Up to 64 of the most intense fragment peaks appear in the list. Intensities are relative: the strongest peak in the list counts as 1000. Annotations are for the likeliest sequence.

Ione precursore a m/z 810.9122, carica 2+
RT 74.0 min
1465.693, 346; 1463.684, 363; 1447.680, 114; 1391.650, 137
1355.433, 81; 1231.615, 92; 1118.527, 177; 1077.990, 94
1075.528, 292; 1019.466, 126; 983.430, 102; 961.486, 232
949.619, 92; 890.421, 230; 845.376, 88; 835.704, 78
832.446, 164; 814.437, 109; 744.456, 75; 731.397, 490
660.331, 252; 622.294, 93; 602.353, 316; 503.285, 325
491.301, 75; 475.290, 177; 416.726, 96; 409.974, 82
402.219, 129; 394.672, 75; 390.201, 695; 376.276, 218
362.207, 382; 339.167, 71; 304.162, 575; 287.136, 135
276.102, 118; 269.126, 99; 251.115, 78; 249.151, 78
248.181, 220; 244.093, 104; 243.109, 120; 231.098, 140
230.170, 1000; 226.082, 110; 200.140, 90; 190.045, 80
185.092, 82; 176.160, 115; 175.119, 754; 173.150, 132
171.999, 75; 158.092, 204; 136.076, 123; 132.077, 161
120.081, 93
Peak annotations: 230.170 -> whole tag | 175.119 -> y1+ | 390.201 -> b1+ | 304.162 -> y2+ | 731.397 -> b4+ | 362.207 -> a1+ | 503.285 -> b2+ | 602.353 -> b3+ | 1075.528 -> b7+ | 660.331 -> y5+ | 961.486 -> b6+ | 890.421 -> y7+ | 158.092 -> y1-NH3+ | 475.290 -> a2+ | 1118.527 -> y9+ | 832.446 -> b5+ | 231.098 -> int. ET | 287.136 -> y2-NH3+ | 1019.466 -> y8+ | 226.082 -> int. EN-H2O | 814.437 -> b5-H2O+ | 244.093 -> int. EN | 1231.615 -> y10+
Assignment: [+229.1629]-C[+57.0215]IVETENLEER (near certain, 99%)
Molecular formula: C64[13C]4H114N17[15N]O25S | Precursor error: +4.4 ppm | Share of listed intensity explained: 63% | Backbone bonds with an ion: 9 of 10 | Neutral mass: 1619.810 Da

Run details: The sample analysed here came from Mus musculus. The sample: material: spinal cord, Triton X-100 insoluble fraction; extract: 0.5% Triton X-100 insoluble fraction. The enzyme used for digestion was trypsin. The instrument was Orbitrap Fusion Lumos.